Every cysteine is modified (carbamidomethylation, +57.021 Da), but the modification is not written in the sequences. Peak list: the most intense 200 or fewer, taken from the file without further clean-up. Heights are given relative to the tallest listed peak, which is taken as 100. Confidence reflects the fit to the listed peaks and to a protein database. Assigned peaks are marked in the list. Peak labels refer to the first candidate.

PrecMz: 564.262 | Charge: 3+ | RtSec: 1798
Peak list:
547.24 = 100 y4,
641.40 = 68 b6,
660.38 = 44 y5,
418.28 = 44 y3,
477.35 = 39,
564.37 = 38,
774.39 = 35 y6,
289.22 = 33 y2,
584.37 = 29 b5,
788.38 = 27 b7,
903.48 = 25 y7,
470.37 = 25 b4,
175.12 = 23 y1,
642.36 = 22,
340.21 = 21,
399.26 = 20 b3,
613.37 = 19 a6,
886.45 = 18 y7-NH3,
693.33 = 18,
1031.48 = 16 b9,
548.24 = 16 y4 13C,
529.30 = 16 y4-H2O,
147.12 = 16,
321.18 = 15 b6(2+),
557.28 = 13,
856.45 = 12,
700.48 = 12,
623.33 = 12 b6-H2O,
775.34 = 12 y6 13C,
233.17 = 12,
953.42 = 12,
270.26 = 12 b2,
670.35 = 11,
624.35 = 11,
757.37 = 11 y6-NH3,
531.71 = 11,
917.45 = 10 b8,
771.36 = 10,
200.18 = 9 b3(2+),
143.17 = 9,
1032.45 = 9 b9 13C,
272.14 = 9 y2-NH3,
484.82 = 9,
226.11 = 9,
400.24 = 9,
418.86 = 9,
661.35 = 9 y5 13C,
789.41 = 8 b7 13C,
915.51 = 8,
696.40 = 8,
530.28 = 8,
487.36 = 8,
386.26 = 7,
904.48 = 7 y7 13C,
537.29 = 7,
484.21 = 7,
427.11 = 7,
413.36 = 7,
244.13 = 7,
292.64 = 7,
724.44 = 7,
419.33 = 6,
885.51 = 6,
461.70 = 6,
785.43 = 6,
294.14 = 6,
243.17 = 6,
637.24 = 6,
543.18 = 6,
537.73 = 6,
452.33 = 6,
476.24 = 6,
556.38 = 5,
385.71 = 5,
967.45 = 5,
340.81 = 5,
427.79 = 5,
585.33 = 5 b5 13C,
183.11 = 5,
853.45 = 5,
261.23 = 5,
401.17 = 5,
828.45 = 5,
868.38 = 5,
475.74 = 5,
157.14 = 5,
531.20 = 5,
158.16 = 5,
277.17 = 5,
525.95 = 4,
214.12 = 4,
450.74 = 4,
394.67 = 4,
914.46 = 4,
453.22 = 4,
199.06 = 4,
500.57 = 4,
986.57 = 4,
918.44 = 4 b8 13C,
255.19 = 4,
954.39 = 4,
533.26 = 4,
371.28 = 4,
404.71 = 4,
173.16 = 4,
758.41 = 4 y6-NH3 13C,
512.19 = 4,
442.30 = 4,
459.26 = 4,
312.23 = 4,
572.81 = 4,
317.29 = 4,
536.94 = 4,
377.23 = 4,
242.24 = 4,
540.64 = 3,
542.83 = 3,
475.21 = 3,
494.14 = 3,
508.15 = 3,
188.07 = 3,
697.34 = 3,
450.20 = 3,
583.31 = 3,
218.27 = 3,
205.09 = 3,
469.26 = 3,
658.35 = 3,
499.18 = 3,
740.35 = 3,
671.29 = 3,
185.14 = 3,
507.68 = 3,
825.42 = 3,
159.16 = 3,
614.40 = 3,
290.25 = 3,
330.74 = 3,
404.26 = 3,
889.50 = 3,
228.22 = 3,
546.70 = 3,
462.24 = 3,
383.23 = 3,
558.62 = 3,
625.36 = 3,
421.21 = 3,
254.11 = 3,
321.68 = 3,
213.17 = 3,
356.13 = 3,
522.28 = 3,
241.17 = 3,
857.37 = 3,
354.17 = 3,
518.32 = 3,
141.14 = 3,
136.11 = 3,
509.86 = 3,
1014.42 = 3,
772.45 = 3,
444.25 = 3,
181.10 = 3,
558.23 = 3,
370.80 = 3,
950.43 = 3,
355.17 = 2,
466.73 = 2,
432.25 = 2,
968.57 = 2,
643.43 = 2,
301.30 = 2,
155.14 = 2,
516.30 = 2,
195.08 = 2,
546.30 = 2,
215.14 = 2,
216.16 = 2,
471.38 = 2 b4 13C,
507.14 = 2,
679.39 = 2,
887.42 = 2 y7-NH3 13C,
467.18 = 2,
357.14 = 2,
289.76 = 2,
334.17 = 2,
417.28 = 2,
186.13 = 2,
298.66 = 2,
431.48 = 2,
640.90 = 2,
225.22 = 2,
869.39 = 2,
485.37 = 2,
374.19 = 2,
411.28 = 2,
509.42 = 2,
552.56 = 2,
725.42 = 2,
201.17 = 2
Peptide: RLEANGM(ox)ENIEENR
Certainty: firm
Mods: oxidation on M7; Formula: C66H111N23O27S; Matched intensity: 45%; Organism: Prymnesium parvum; Neutral mass: 1689.764 Da

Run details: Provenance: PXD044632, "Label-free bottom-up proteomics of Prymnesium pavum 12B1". The sample was sourced from Prymnesium parvum. Lyophilized cells lysed in urea/SDS buffer, sonicated, reduced (DTT), alkylated (IAA), trypsin digested; nanoLC C18 (150 mm) 183-min gradient, Orbitrap Fusion positive mode, data-dependent HCD with ion-trap MS2. Experimental condition: strain: 12B1; material: lyophilized cell pellet; extract: tryptic peptides (urea/SDS lysate). Peptides were generated by digestion with trypsin. Run on Orbitrap Fusion, fragmented with HCD. Fragment tolerance: 0.5 m/z.